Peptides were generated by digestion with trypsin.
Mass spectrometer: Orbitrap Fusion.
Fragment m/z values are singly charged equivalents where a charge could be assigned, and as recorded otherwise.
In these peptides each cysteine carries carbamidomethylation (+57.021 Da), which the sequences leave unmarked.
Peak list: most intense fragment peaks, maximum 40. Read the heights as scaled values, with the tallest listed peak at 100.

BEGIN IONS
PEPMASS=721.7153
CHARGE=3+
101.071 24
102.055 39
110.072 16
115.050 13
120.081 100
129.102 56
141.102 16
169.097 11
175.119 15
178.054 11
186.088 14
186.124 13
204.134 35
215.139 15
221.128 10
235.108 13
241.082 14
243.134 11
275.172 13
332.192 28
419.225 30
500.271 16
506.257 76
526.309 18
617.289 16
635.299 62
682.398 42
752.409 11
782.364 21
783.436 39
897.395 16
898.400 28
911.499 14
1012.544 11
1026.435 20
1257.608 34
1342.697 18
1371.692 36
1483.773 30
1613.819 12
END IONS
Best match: APANWVLVNGETQTGVTLHR, probability 90%
PTMs: none; Molecular formula: C95H151N29O29; Bonds covered: 8 of 19; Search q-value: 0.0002; Observed mass: 2162.124 Da
Identified fragments:
imm. Q	101.071
imm. E	102.055
imm. H	110.072
a2+	141.102
b2+	169.097
y1+	175.119
y4+	526.309
y6+	682.398
b7+	752.409
y7+	783.436
y8+	911.499
y9+	1012.544